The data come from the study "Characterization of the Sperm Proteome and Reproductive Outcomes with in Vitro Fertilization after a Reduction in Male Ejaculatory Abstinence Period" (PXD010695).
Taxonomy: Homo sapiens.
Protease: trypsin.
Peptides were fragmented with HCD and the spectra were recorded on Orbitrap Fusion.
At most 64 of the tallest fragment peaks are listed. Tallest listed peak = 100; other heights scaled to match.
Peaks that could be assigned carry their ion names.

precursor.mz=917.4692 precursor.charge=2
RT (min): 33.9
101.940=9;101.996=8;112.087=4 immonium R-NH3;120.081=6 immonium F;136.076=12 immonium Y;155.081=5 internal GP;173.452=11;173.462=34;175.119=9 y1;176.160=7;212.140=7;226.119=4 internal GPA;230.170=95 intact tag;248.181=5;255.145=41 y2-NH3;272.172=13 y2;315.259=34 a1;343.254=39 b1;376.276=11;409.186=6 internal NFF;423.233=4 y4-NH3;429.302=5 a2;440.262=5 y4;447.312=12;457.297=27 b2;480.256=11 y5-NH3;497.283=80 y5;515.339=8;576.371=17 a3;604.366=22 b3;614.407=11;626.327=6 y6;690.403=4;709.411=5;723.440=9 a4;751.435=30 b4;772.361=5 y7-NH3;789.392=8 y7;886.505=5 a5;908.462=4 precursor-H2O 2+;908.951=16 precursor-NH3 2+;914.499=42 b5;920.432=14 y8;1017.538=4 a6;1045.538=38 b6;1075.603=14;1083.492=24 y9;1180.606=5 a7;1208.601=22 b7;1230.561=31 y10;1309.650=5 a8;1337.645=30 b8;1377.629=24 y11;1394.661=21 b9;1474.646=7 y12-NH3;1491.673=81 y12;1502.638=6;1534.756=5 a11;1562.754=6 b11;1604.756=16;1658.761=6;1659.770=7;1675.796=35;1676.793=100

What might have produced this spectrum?
[TMT6plex]-INFFYMYEGPAPR
Posterior probability: 99%

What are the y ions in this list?
y1, y2, y4, y5, y6, y7, y8, y9, y10, y11 and y12.

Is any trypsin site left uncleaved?
No missed cleavages.

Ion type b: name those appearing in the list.
b1, b2, b3, b4, b5, b6, b7, b8, b9 and b11.

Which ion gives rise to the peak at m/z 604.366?
m/z 604.366 = b3; the first 3 residues (INF), charge 1+.